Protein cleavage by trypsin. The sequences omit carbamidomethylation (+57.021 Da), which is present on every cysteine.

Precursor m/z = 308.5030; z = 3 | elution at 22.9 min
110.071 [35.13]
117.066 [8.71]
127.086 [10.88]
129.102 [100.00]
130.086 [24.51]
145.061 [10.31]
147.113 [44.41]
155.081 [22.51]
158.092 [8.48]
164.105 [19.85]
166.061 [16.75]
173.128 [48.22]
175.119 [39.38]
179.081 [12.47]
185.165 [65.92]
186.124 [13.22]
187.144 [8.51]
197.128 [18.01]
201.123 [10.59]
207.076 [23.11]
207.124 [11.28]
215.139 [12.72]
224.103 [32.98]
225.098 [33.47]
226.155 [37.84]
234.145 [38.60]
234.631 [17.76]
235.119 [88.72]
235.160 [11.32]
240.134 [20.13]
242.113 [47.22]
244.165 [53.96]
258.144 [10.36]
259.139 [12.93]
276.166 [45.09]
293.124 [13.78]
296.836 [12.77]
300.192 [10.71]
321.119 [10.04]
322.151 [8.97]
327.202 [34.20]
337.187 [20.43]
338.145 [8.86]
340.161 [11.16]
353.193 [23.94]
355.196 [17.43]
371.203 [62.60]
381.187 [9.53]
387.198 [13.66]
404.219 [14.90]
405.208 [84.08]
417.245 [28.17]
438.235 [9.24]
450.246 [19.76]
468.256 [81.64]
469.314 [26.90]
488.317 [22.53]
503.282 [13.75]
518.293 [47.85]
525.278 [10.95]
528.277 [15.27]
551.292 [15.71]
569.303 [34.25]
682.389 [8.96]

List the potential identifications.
{"PGSITPHSK": 0.99}

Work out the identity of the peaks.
{"y_1-H2O": 129.102, "y_8-NH3²⁺": 405.208, "y_4": 468.256, "y_3": 371.203, "b_3": 242.113, "y_1": 147.113, "y_2": 234.145, "imm. H": 110.071, "y_5": 569.303, "a_4": 327.202, "b_3-H2O": 224.103, "y_1-NH3": 130.086, "y_3-H2O": 353.193, "b_2": 155.081, "b_4-H2O": 337.187, "internal-GSI-H2O": 240.134, "y_4-H2O": 450.246, "y_4²⁺": 234.631, "b_4": 355.196, "y_5-H2O": 551.292, "a_2": 127.086, "internal-GSI": 258.144, "b_5-H2O": 438.235, "internal-PHS": 322.151, "y_6": 682.389}

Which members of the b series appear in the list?
b2, b3 and b4.